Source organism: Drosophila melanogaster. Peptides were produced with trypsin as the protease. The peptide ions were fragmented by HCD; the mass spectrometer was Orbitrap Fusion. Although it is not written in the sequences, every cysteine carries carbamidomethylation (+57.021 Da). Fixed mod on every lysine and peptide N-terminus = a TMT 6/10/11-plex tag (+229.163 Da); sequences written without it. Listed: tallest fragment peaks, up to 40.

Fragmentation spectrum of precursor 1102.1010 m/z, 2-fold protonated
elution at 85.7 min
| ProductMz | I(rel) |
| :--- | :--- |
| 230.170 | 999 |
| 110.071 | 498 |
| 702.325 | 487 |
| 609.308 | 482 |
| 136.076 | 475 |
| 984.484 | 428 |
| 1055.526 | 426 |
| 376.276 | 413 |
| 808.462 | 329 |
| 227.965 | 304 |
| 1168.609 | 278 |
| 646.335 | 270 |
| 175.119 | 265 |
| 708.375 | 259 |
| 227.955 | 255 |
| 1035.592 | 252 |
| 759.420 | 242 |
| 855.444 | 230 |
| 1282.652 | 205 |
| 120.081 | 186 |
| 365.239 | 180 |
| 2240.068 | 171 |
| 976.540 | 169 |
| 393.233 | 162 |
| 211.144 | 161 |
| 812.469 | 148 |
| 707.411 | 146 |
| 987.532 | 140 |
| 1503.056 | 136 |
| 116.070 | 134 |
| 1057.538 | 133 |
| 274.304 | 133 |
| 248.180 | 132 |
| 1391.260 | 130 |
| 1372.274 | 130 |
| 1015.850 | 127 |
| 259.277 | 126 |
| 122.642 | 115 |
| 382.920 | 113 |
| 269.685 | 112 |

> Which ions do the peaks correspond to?
imm(F) at 120.081; imm(Y) at 136.076; intact tag at 230.170; a_1 at 365.239; y_1 at 376.276; b_1 at 393.233; b_3 at 609.308; y_4 at 707.411; b_4 at 708.375; y_5 at 808.462; b_5 at 855.444; b_6 at 984.484; y_7 at 1035.592; b_7 at 1055.526; b_8 at 1168.609; b_9 at 1282.652

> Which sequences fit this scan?
YSEVFEAINITTTEK (prob. 0.99)